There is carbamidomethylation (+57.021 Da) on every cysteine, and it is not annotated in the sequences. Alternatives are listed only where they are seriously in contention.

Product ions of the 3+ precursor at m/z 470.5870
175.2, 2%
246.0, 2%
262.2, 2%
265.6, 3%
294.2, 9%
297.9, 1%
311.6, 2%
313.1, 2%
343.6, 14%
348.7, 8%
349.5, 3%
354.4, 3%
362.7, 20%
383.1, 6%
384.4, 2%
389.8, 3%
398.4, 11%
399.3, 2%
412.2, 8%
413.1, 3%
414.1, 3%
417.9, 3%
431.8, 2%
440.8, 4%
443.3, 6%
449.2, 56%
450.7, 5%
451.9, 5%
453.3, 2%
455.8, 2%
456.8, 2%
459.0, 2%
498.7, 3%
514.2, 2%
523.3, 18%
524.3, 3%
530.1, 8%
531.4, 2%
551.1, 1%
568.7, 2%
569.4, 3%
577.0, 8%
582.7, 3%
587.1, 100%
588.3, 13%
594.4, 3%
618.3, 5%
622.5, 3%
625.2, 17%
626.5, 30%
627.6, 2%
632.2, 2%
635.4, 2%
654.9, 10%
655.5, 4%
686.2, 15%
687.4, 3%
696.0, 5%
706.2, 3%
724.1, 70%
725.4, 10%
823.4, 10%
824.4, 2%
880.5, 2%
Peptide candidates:
- TGVRPNVVGM[+15.9949]HAR, 99%
Precursor mass error: +2.4 ppm; Share of listed intensity explained: 64%; Taxon: Trichococcus patagoniensis; Observed mass: 1408.739 Da; Order not shown by the fragments: P5-N6
Assigned peaks:
246.0,y2+
265.6,y4++
294.2,y5++
313.1,b6++
343.6,y6++
362.7,b7++
383.1,y3+
412.2,b8++
414.1,b4+
440.8,b9++
498.7,y9++
530.1,y4+
577.0,y10++
582.7,b11++
587.1,y5+
618.3,b12++
625.2,b6+
626.5,y11++
654.9,y12++
686.2,y6+
687.4,y6+ M+1
724.1,b7+
823.4,b8+
824.4,b8+ M+1
880.5,b9+

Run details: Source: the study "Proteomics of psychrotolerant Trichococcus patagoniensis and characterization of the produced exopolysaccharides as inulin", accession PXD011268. The specimen is from Trichococcus patagoniensis. Sample details: strain: DSM 18806T; material: cells; treatment: growth at 30 °C; extract: French press lysate, in-gel tryptic digest; fraction: gel slice d. Proteolytic enzyme: trypsin. The spectra come from LTQ Orbitrap, and fragmentation was by CID. Fragments were measured at unit resolution, so match them within 0.5 m/z.